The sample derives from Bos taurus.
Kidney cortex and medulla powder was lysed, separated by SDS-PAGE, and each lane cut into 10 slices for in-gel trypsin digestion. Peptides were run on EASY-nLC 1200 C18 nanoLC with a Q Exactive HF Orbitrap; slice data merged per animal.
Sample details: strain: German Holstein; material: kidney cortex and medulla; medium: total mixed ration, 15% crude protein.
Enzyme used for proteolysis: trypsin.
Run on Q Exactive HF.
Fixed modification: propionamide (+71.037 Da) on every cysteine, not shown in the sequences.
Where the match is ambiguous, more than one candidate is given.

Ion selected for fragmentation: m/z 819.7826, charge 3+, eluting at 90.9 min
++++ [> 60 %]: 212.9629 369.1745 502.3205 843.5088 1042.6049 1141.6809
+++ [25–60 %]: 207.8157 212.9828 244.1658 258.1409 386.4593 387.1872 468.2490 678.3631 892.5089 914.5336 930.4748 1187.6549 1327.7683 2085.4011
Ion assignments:
y4	502.3205
y7	843.5088
y9	1042.6049
y10	1141.6809
y11	1327.7683
y15(2+)	892.5089
b4	387.1872
b4-18	369.1745
b5-18	468.2490
a3	258.1409
Best hit: DGLTVTSPVLM[Oxidation]WVQALDIILEK [0.90]
Share of listed intensity explained: 57%
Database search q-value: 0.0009
From protein: Xylulose kinase (XYLB, Q3SYZ6)
Species: Bos taurus